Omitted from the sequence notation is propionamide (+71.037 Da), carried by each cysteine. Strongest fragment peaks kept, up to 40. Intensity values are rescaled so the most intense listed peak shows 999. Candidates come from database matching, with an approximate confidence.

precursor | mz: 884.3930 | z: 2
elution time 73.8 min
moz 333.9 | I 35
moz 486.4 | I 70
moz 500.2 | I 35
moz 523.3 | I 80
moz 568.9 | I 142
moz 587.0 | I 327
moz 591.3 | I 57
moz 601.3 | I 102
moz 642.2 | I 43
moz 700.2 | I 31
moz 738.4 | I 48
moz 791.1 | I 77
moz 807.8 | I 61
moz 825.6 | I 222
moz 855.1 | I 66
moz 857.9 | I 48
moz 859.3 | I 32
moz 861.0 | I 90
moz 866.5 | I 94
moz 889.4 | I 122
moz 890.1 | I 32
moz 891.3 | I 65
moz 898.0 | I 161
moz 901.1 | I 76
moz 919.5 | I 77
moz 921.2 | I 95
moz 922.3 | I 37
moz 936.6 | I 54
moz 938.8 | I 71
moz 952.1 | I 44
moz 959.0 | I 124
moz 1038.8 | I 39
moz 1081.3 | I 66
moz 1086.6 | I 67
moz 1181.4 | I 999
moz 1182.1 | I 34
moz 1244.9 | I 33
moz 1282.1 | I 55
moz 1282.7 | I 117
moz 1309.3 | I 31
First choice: EGDALTPCMDLTSSEK, 0.90
PTMs: only the fixed ones; Formula: C71H118N18O30S2; Mass error: +0.7 ppm; Intensity explained: 37%; Bonds covered: 2 of 15; Protein match: SHSP domain-containing protein (Defa_28220, A0ABQ0EC04); Order not shown by the fragments: E1-L5, P7-K16
Peak identities:
moz 333.9 | I 35 | assignment ?
moz 486.4 | I 70 | assignment ?
moz 500.2 | I 35 | assignment ?
moz 523.3 | I 80 | assignment ?
moz 568.9 | I 142 | assignment ?
moz 587.0 | I 327 | assignment b6
moz 591.3 | I 57 | assignment y10^2
moz 601.3 | I 102 | assignment ?
moz 642.2 | I 43 | assignment ?
moz 700.2 | I 31 | assignment ?
moz 738.4 | I 48 | assignment ?
moz 791.1 | I 77 | assignment ?
moz 807.8 | I 61 | assignment ?
moz 825.6 | I 222 | assignment ?
moz 855.1 | I 66 | assignment ?
moz 857.9 | I 48 | assignment ?
moz 859.3 | I 32 | assignment ?
moz 861.0 | I 90 | assignment ?
moz 866.5 | I 94 | assignment ?
moz 889.4 | I 122 | assignment ?
moz 890.1 | I 32 | assignment ?
moz 891.3 | I 65 | assignment ?
moz 898.0 | I 161 | assignment ?
moz 901.1 | I 76 | assignment ?
moz 919.5 | I 77 | assignment ?
moz 921.2 | I 95 | assignment ?
moz 922.3 | I 37 | assignment ?
moz 936.6 | I 54 | assignment ?
moz 938.8 | I 71 | assignment ?
moz 952.1 | I 44 | assignment ?
moz 959.0 | I 124 | assignment ?
moz 1038.8 | I 39 | assignment ?
moz 1081.3 | I 66 | assignment ?
moz 1086.6 | I 67 | assignment ?
moz 1181.4 | I 999 | assignment y10
moz 1182.1 | I 34 | assignment ?
moz 1244.9 | I 33 | assignment ?
moz 1282.1 | I 55 | assignment ?
moz 1282.7 | I 117 | assignment y11
moz 1309.3 | I 31 | assignment ?

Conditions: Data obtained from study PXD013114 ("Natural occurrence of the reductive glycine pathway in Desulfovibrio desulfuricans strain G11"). The sample comes from Desulfovibrio falkowii. Proteins were proteolysed with trypsin. Fragmentation: CID; instrument: LTQ Orbitrap. Fragments were measured at unit resolution, so match them within 0.5 m/z.